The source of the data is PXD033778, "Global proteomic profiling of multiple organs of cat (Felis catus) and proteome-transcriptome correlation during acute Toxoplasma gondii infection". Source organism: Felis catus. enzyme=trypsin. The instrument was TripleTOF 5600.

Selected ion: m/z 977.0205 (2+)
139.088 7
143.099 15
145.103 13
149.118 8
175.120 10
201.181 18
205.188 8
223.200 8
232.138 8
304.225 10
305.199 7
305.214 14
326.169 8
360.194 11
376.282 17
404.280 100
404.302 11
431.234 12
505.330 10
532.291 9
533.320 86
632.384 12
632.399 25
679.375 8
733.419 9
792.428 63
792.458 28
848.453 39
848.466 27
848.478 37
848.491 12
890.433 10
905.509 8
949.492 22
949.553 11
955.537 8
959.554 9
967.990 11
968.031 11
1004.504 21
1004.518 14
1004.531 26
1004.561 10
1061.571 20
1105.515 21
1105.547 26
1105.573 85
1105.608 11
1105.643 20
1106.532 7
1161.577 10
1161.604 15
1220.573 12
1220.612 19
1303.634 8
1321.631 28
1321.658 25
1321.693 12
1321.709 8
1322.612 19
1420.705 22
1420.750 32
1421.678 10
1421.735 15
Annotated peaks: 175.12 (y1); 232.14 (y2); 360.19 (y3); 431.23 (y4); 532.29 (y5); 792.43 (y7); 1004.52 (y9); 1105.57 (y10); 1220.57 (y11); 1321.63 (y12); 1420.71 (y13); 404.28 (b1); 533.32 (b2); 632.40 (b3); 848.47 (b5); 1161.60 (b8); 1421.74 (b10); 890.43 (y8-17); 1303.63 (y12-18); 376.28 (a1); 505.33 (a2); 326.17 (internal PDL)
Candidate: [+304.2054]-VEVTDTPDLFTAQGR 0.99
Monoisotopic mass: 1952.0158 Da
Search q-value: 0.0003